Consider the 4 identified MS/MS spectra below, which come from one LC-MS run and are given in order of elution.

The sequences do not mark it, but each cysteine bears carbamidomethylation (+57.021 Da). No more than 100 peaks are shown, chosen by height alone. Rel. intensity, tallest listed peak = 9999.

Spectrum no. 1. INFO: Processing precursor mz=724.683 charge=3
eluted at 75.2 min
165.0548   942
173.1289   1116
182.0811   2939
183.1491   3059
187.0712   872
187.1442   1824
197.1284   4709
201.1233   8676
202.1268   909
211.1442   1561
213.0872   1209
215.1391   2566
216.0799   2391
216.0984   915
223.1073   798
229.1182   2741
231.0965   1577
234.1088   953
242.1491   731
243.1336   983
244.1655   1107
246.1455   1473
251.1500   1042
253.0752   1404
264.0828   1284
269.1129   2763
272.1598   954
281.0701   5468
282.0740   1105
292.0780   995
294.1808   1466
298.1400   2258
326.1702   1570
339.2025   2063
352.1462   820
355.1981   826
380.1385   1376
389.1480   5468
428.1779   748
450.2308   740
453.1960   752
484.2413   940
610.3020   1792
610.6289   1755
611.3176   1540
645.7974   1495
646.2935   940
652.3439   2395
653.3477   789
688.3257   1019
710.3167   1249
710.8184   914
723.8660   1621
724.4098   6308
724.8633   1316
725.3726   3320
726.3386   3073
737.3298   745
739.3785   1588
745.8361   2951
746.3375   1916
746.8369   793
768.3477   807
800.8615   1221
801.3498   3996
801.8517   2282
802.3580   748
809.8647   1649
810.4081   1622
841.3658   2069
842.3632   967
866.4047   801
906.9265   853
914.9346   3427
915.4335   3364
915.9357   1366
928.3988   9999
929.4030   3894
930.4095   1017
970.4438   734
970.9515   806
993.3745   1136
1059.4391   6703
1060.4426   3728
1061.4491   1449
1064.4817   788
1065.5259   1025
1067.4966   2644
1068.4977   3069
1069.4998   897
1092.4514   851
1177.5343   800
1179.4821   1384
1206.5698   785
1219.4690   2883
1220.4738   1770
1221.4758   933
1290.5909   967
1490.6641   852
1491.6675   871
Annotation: 294.1808 = y2 +FK, 652.3439 = y5 +PNF, 739.3785 = y6 +S, 810.4081 = y7 +A, 1290.5909 = y12, 645.7974 = y12++, 710.3167 = y13++ +E, 1490.6641 = y14 +A, 745.8361 = y14++, 809.8647 = y15++ +Q, 914.9346 = y17++ +PI, 215.1391 = b2 +IT, 866.4047 = b17++, 737.3298 = y14-NH3++, 801.3498 = y15-NH3++, 970.4438 = y18-H2O++, 197.1284 = b2-H2O, 326.1702 = b3-H2O, 800.8615 = b16-NH3++, 187.1442 = a2, 339.2025 = int PIQ, 646.2935 = y12++ iso1, 653.3477 = y5 iso1, 710.8184 = y13++ iso1, 746.3375 = y14++ iso1, 746.8369 = y14++ iso2, 801.8517 = y15-NH3++ iso1, 802.3580 = y15-NH3++ iso2, 915.4335 = y17++ iso1, 915.9357 = y17++ iso2, 970.9515 = y18-H2O++ iso1, 1491.6675 = y14 iso1
Call: ITEPIQAEGGDNHASPNFFK (prob. 99%)
Explained intensity: 29% | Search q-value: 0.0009 | Source protein: (S)-3-amino-2-methylpropionate transaminase (NEMVEDRAFT_v1g227385, A7SPT6) | Residues: 246-265 | Taxon: Nematostella vectensis | Observed mass: 2171.027 Da

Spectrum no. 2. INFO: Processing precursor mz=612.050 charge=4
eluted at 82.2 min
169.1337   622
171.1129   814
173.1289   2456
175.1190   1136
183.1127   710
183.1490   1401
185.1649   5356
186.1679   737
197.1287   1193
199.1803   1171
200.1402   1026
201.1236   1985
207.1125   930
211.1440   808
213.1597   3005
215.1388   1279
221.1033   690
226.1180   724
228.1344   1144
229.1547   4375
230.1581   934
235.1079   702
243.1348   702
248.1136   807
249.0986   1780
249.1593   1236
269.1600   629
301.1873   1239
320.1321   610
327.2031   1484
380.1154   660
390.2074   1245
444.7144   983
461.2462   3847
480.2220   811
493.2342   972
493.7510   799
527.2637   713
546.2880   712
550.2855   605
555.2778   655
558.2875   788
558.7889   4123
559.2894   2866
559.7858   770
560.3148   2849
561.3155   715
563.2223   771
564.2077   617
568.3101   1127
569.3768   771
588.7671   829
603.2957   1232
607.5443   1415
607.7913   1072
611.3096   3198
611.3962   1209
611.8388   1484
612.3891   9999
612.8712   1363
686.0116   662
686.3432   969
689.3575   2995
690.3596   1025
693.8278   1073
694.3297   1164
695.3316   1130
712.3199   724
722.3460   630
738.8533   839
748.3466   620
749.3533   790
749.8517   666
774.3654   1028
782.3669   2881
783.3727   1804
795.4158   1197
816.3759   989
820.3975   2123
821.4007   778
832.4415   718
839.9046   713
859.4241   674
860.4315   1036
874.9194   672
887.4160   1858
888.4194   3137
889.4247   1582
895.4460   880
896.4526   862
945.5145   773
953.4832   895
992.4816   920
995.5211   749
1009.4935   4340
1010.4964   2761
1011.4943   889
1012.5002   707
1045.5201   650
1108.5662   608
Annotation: 175.1190 = y1 +R, 390.2074 = y3 +QS, 461.2462 = y4 +A, 560.3148 = y5 +V, 689.3575 = y6 +E, 820.3975 = y7 +M, 248.1136 = b2-H2O, 249.0986 = b2-NH3, 320.1321 = b3-NH3, 563.2223 = b5-H2O, 564.2077 = b5-NH3, 607.5443 = parent-NH3++++, 561.3155 = y5 iso1, 607.7913 = parent-NH3++++ iso1, 690.3596 = y6 iso1, 821.4007 = y7 iso1
Call: QHAEDTSDKELKEIMEVAQSR picked at isotope +1 (prob. 90%)
Explained intensity: 17% | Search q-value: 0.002 | Source protein: Hcy-binding domain-containing protein (NEMVEDRAFT_v1g236455, A7RLS1) | Residues: 378-398 | Taxon: Nematostella vectensis | Observed mass: 2444.171 Da (M+1 peak)

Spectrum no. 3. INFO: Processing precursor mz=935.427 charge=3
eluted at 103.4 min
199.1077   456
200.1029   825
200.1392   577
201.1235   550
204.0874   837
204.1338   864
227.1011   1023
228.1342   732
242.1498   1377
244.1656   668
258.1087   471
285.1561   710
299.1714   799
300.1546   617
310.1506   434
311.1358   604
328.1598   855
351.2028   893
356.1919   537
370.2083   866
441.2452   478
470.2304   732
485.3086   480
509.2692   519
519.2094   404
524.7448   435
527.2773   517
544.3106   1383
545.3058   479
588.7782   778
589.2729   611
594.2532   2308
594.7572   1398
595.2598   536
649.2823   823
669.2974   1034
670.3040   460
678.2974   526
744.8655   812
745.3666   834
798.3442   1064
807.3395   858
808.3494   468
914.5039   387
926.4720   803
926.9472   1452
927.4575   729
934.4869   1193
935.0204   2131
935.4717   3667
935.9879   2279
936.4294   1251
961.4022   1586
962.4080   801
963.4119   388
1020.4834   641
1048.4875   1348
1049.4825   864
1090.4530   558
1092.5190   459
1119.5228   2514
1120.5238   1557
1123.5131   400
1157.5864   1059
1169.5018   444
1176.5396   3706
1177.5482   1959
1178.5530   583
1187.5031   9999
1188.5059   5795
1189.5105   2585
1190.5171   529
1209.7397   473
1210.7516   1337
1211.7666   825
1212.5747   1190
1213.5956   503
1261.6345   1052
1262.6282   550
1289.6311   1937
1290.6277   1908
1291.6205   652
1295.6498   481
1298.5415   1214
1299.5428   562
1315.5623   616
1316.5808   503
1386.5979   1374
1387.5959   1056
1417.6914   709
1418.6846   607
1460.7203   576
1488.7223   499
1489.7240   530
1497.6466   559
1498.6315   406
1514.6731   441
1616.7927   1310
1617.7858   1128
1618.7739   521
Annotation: 204.1338 = y2 +GK, 351.2028 = y3 +F, 509.2692 = y5 +SA, 669.2974 = y6 +C, 798.3442 = y7 +E, 961.4022 = y8 +Y, 1090.4530 = y9 +E, 1187.5031 = y10 +P, 594.2532 = y10++, 1315.5623 = y11 +Q, 1386.5979 = y12 +A, 1514.6731 = y13 +Q, 678.2974 = b5, 807.3395 = b6 +E, 1048.4875 = b8 +QL, 524.7448 = b8++, 1119.5228 = b9 +A, 1176.5396 = b10 +G, 588.7782 = b10++, 1289.6311 = b11 +I, 1417.6914 = b12 +Q, 1488.7223 = b13 +A, 744.8655 = b13++, 1616.7927 = b14 +Q, 1169.5018 = y10-H2O, 1298.5415 = y11-NH3, 649.2823 = y11-H2O++, 1497.6466 = y13-NH3, 1020.4834 = a8, 1261.6345 = a11, 1460.7203 = a13, 199.1077 = int PE-CO, 200.1029 = int QA, 227.1011 = int PE, 242.1498 = int QL, 258.1087 = int EQ, 299.1714 = int GIQ, 328.1598 = int QAQ, 370.2083 = int QLAG, 441.2452 = int IQAQ, 519.2094 = int PEYE, 594.7572 = y10++ iso1, 595.2598 = y10++ iso2, 670.3040 = y6 iso1, 745.3666 = b13++ iso1, 808.3494 = b6 iso1, 962.4080 = y8 iso1, 963.4119 = y8 iso2, 1049.4825 = b8 iso1, 1120.5238 = b9 iso1, 1177.5482 = b10 iso1, 1178.5530 = b10 iso2, 1188.5059 = y10 iso1, 1189.5105 = y10 iso2, 1190.5171 = y10 iso3, 1262.6282 = a11 iso1, 1290.6277 = b11 iso1, 1291.6205 = b11 iso2, 1299.5428 = y11-NH3 iso1, 1387.5959 = y12 iso1, 1418.6846 = b12 iso1, 1489.7240 = b13 iso1, 1617.7858 = b14 iso1
Call: GDRYWEQLAGIQAQPEYECSAFGK picked at isotope +1 (prob. 99%)
Explained intensity: 70% | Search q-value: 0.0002 | Source protein: Uncharacterized protein (NEMVEDRAFT_v1g203270, A7RWN6) | Residues: 1300-1323 | Taxon: Nematostella vectensis | Observed mass: 2803.259 Da (M+1 peak)

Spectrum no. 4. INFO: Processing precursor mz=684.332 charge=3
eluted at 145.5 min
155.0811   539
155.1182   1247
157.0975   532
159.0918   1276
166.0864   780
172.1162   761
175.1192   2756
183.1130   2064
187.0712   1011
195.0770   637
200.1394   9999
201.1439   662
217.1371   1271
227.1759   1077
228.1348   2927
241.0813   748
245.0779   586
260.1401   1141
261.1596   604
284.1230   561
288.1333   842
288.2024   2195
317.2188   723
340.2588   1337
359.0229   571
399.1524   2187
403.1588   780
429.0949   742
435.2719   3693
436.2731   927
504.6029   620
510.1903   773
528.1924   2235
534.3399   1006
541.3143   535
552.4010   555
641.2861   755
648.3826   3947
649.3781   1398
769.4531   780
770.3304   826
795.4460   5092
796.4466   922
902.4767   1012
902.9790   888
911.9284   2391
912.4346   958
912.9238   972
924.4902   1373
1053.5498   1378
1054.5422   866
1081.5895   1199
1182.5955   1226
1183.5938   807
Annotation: 175.1192 = y1 +R, 288.2024 = y2 +L, 435.2719 = y3 +F, 534.3399 = y4 +V, 648.3826 = y5 +N, 795.4460 = y6 +F, 924.4902 = y7 +E, 1053.5498 = y8 +E, 911.9284 = y15++, 228.1348 = b2 +NL, 200.1394 = a2, 155.0811 = int PG, 187.0712 = int GE, 245.0779 = int ED, 261.1596 = int FL, 284.1230 = int PGE, 399.1524 = int PGED, 528.1924 = int PGEDE, 201.1439 = a2 iso1, 436.2731 = y3 iso1, 796.4466 = y6 iso1, 912.4346 = y15++ iso1
Call: NLPGEDELEEEFNVFLR picked at isotope +1 (prob. 99%)
Explained intensity: 62% | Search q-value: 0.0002 | Source protein: Dynein heavy chain, cytoplasmic (NEMVEDRAFT_v1g241316, A7RXA1) | Residues: 3894-3910 | Taxon: Nematostella vectensis | Observed mass: 2049.974 Da (M+1 peak)

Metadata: The biological material was derived from Nematostella vectensis. enzyme=trypsin. How were the spectra acquired? On Q Exactive, using HCD.